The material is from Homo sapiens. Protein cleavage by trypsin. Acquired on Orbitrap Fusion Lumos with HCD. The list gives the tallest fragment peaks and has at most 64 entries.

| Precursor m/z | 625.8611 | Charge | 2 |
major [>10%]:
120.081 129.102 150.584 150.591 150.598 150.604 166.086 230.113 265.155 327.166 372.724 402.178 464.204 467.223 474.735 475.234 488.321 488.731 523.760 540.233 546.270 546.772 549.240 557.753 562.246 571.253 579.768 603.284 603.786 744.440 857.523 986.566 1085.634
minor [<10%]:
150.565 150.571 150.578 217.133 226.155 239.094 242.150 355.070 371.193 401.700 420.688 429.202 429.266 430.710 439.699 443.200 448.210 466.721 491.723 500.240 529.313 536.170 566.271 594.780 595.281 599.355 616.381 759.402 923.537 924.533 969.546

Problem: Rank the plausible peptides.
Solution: KVFLQQLEVF, 0.99

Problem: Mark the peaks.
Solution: 120.081 immonium F, 166.086 y1, 265.155 y2, 371.193 internal QLE, 372.724 b6(2+), 429.266 b7(2+), 488.321 b4, 599.355 b5-17, 616.381 b5, 744.440 b6, 857.523 b7, 969.546 b8-17, 986.566 b8, 1085.634 b9

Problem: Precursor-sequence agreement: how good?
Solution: The calculated value is m/z 625.8608, and the resulting error is +0.5 ppm.

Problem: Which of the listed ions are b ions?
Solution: b4, b5, b6, b7, b8 and b9.

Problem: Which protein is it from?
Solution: Betaine--homocysteine S-methyltransferase 1 (BHMT, Q93088), residues 139 to 148.

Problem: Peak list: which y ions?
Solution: y1 and y2.